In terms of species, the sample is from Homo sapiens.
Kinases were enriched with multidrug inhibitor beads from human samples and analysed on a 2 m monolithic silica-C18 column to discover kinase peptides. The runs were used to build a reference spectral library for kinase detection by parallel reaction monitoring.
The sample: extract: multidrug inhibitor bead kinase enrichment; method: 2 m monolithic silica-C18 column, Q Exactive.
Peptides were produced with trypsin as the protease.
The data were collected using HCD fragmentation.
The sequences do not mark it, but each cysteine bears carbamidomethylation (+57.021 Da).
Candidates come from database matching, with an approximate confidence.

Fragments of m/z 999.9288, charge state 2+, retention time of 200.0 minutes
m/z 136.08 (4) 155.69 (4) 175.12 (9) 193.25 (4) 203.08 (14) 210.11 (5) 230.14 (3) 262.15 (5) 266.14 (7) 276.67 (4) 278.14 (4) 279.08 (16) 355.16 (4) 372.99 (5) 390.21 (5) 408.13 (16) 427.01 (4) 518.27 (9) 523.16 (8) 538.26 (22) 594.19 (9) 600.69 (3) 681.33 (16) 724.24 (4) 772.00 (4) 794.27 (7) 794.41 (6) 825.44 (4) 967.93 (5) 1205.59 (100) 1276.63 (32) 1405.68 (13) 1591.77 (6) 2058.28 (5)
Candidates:
  M[+15.9949]MEDAEAPGEQLYQQSR	weak, 50%
  MM[+15.9949]EDAEAPGEQLYQQSR	weak, 45%
From protein: UPF0449 protein C19orf25 (C19orf25, Q9UFG5); Position in protein: 51-67; Organism: Homo sapiens
What each peak is (top candidate):
175.12	y1
262.15	y2
390.21	y3
518.27	y4
681.33	y5
794.41	y6
1205.59	y10
1276.63	y11
1405.68	y12
279.08	b2
408.13	b3
523.16	b4
594.19	b5
794.27	b7
967.93	p-CH4SO(2+)
355.16	int EAPG
136.08	immonium Y